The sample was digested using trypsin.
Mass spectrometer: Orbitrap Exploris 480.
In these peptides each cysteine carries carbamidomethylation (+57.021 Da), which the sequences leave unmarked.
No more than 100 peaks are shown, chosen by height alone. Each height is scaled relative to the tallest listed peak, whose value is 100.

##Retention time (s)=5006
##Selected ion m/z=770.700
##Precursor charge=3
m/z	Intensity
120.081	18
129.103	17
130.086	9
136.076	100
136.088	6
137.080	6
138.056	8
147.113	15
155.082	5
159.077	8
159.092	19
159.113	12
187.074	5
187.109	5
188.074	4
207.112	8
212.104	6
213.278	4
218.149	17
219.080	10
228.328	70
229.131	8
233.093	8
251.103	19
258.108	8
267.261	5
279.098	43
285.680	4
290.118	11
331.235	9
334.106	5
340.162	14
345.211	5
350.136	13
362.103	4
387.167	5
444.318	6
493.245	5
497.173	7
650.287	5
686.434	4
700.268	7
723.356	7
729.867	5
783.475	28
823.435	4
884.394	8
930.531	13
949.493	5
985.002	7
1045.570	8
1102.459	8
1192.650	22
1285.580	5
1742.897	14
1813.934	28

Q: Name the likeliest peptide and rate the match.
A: YDAM[+15.9949]ALGNHEFDFPNQLLAK
Certainty: 99%

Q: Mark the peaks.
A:
147.113  y1+ +K
218.149  y2+ +A
331.235  y3+ +L
444.318  y4+ +L
686.434  y6+ +NQ
783.475  y7+ +P
930.531  y8+ +F
1045.570  y9+ +D
1192.650  y10+ +F
729.867  y12++ +HE
1742.897  y15+ +LGN
1813.934  y16+ +A
279.098  b2+ +YD
350.136  b3+ +A
497.173  b4+ +M[+15.9949]
129.103  y1-H2O+
130.086  y1-NH3+
251.103  a2+
159.077  internal-DA-CO
187.074  internal-DA
212.104  internal-PN
219.080  internal-AM[+15.9949]
290.118  internal-AM[+15.9949]A
334.106  internal-DAM[+15.9949]
340.162  internal-PNQ
120.081  F immonium
136.076  Y immonium
137.080  Y immonium M+1